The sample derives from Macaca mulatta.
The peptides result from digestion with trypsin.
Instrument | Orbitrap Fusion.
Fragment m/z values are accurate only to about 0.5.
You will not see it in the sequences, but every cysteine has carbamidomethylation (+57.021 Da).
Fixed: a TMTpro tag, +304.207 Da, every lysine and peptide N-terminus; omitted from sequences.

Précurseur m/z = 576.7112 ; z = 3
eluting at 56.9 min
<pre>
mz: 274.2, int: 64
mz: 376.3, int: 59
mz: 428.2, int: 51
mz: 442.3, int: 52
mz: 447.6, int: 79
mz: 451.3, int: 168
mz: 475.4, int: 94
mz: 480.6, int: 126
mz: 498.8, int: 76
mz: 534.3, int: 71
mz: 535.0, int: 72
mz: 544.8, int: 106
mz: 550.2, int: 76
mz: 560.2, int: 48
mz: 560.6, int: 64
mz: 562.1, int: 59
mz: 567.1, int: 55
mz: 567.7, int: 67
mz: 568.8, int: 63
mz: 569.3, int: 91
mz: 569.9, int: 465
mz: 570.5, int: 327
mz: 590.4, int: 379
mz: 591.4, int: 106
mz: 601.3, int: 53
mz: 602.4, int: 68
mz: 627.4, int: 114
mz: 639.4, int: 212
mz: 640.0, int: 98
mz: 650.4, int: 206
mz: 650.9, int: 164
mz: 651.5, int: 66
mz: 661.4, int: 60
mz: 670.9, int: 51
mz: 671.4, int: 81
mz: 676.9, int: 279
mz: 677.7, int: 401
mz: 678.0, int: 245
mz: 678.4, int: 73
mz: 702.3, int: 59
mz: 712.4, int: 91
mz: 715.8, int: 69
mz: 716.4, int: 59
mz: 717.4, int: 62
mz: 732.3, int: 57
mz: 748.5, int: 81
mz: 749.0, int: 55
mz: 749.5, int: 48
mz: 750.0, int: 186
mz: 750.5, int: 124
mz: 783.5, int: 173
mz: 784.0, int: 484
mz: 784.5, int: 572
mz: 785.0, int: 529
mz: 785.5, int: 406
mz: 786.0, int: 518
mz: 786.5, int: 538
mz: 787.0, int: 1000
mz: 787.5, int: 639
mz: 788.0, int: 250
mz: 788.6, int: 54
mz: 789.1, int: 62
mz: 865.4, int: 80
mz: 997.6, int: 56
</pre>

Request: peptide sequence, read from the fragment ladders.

The precursor ion at m/z 576.7112 carries charge 3+, so its neutral mass is 1727.112 Da.

Start at 1.007 (a proton) and follow the b series from the N-terminus:
b1 376.3: +375.3 = A with the terminal +304.21
b2 475.4: +99.1 = V
b3 590.4: +115.0 = D
b4 661.4: +71.0 = A
b5 732.3: +70.9 = A
The last b ion falls 977.8 short of MH+ minus water, which corresponds to a gap, not read here

Combined: AVDAA<977.8>. These steps give only the mass of each gap.

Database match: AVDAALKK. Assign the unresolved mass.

LK[TMTpro]K[TMTpro] weighs 977.688, for the gap of 977.8.
Total: 1727.113 Da calculated, 1727.112 Da from the precursor.

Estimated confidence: 99%
Fragment matches: 451.3: y1; 534.3: y4^2; 569.9: y5^2; 627.4: y6^2; 676.9: y7^2; 376.3: b1; 475.4: b2; 590.4: b3; 661.4: b4; 732.3: b5; 639.4: b7^2; 591.4: b3 13C